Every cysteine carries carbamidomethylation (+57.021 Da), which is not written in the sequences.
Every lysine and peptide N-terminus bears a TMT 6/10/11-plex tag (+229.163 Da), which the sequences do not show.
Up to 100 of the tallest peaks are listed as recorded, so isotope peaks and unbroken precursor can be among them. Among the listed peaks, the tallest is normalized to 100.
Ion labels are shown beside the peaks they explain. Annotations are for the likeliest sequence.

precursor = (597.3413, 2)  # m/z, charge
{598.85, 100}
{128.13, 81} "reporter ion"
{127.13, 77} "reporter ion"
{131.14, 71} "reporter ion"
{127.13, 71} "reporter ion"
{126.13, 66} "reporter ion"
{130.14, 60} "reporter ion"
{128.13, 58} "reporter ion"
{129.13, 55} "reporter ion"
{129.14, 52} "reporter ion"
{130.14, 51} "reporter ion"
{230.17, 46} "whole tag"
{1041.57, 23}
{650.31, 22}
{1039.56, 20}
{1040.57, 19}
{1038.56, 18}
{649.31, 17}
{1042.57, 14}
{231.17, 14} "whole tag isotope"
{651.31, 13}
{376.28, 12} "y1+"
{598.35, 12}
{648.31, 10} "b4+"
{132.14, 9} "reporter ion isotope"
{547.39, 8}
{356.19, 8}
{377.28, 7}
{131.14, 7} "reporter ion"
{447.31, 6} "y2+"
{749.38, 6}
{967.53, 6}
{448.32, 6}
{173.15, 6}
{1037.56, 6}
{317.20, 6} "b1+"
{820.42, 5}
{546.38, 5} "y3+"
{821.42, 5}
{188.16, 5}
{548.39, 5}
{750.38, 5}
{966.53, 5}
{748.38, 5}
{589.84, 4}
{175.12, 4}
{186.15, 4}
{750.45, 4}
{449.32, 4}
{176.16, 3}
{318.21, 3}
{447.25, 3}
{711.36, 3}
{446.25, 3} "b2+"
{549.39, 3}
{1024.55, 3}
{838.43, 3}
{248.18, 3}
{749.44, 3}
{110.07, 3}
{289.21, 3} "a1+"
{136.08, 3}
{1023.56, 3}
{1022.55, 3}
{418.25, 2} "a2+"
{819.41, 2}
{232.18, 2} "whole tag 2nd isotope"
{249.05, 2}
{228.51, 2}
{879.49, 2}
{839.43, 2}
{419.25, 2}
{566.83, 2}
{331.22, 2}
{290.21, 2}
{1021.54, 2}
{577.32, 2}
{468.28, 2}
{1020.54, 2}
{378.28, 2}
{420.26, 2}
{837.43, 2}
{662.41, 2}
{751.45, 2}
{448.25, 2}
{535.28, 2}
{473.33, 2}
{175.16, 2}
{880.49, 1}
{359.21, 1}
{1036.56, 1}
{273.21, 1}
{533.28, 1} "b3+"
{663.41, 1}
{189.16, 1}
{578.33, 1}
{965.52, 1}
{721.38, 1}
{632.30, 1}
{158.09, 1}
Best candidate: SESDVAK (low, 55%) / none of these (low, 45%)

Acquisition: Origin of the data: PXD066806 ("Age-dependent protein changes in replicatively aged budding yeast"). The sample is from Saccharomyces cerevisiae. Experimental condition: strain: BY4743 (diploid); material: isolated nuclei. Peptides were produced with trypsin as the protease. Spectra were acquired on Q Exactive.